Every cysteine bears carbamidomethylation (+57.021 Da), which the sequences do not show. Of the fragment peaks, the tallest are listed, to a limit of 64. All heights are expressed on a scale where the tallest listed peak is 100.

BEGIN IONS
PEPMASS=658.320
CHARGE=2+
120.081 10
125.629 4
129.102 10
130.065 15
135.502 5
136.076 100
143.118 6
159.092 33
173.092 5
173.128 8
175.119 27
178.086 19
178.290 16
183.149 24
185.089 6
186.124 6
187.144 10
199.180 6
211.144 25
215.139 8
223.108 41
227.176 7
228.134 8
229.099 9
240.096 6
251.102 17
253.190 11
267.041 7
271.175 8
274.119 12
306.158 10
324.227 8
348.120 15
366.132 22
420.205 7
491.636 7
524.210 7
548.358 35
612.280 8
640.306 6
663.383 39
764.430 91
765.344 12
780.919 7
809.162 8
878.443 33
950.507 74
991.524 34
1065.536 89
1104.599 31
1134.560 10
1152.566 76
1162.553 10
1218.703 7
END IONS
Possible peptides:
#1 YSDWTDFLIR - 99%
Modified residues: none; Explained intensity: 63%; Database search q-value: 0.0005; Protein: Scm-like with four MBT domains protein 2 (Sfmbt2, Q5DTW2); Residues: 150-159; Taxon: Mus musculus; Observed mass: 1314.625 Da; Residues whose order the peaks leave open: F7-I9
Peaks accounted for: 120.081 is immonium F | 136.076 is immonium Y | 159.092 is immonium W | 175.119 is y1 | 199.180 is int LI-CO | 223.108 is a2 | 227.176 is int LI | 251.102 is b2 | 271.175 is y2-NH3 | 348.120 is b3-H2O | 366.132 is b3 | 548.358 is y4 | 663.383 is y5 | 764.430 is y6 | 950.507 is y7 | 1065.536 is y8 | 1134.560 is y9-H2O | 1152.566 is y9

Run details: The sample analysed here came from Mus musculus. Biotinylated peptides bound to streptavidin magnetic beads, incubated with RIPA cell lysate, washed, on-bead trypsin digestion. Experimental condition: strain: EGFP-SSC cell line; material: spermatogonial stem cell lysate; treatment: H3S10ph peptide bait; time: 48 h differentiation co-culture; extract: biotin-streptavidin peptide pull-down, on-bead digest. Digest: trypsin. Recorded on Orbitrap Fusion Lumos. These are deconvoluted peaks, so an ion of higher charge, the precursor included, can appear at its 1+ m/z.